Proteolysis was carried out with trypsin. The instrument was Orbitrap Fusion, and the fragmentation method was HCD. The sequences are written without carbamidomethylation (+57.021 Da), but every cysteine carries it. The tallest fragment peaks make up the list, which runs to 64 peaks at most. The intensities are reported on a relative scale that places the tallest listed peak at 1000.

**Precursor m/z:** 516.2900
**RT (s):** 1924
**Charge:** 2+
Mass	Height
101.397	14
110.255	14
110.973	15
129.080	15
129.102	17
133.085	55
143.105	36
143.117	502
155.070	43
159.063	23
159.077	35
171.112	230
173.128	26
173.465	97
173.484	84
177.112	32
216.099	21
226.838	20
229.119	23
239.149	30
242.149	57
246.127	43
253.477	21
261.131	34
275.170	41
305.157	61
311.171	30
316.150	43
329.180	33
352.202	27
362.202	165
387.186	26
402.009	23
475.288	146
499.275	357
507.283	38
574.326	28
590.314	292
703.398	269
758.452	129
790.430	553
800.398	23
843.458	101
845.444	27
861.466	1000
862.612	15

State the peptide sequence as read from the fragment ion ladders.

Taking the precursor at m/z 516.2900 with its charge of 2+, we get a neutral mass of 1030.565 Da.

The y ions, taken from the C-terminus, build up from water plus a proton (19.018):
y2 275.170: +256.152 = a gap (could be K + Q, in either order)
y3 362.202: +87.032 = S
y4 475.288: +113.086 = L/I
y5 590.314: +115.026 = D
y6 703.398: +113.084 = L/I
y7 790.430: +87.032 = S
y8 861.466: +71.036 = A
Gap between the last y ion and the whole peptide (MH+): 170.11 = a gap (could be A + V, or G + L/I, in either order)

From a start of one proton (1.007), the b ions read from the N-terminal end:
b2 171.112: +170.105 = a gap (could be A + V, or G + L/I, in either order)
b3 242.149: +71.037 = A
b4 329.180: +87.031 = S

Putting the steps together: <gap 170.105>ASLDLS<gap 256.152>. This is not a full sequence. I and L are not distinguished.

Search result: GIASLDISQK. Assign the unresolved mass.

Gap 170.105 -> GI (170.106)
Gap 256.152 -> QK (256.154)
Calculated mass 1030.566 Da; observed 1030.565 Da.

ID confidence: 0.99
Peak assignments:
mz,ion
275.170,y2 +QK
362.202,y3 +S
475.288,y4 +I
590.314,y5 +D
703.398,y6 +L
352.202,y6^2+
790.430,y7 +S
861.466,y8 +A
171.112,b2 +GI
242.149,b3 +A
329.180,b4 +S
129.102,y1-18
843.458,y8-18
311.171,b4-18
143.117,a2
507.283,prec-18^2+
159.077,internal-AS
216.099,internal-SQ
229.119,internal-LD
316.150,internal-SLD
387.186,internal-ASLD